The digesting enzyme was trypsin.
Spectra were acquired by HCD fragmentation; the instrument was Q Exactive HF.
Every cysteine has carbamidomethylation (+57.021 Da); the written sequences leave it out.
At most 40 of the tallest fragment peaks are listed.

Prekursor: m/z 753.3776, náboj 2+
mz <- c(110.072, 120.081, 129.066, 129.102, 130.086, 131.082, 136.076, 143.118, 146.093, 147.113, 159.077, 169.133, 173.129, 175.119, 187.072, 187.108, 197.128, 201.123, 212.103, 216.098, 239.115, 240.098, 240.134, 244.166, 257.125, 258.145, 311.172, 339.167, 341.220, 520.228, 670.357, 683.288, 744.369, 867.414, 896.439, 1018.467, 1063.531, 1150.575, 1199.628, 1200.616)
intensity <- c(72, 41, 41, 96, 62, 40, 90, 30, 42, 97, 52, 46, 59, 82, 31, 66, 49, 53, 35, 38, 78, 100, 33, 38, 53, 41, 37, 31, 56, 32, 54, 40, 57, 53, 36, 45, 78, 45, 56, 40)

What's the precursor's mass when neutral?
Take the m/z, subtract 1.00728, multiply what remains by 2, and you get 1504.741 Da.

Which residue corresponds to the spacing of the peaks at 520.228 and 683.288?
The difference is 163.060, which corresponds to tyrosine (Y), residue mass 163.063.

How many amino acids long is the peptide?
The peptide has 13 residues.

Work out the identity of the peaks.
mz,ion
147.113,y1 +K
520.228,y4 +DEE
683.288,y5 +Y
867.414,y7 +IA
1063.531,y9 +PV
1150.575,y10 +S
257.125,b2 +QQ
129.102,y1-H2O
130.086,y1-NH3
258.145,y2-H2O
239.115,b2-H2O
240.098,b2-NH3
339.167,b3-NH3
744.369,prec-H2O^2
169.133,int PV-CO
187.108,int VS
197.128,int PV
136.076,imm Y

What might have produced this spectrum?
QQVSPVIAYDEEK
Posterior probability: 99%

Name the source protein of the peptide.
Alpha-mannosidase (aman-2, Q2PJ74, Caenorhabditis elegans), residues 681 to 693.

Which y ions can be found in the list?
y1, y4, y5, y7, y9 and y10.

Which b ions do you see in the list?
b2.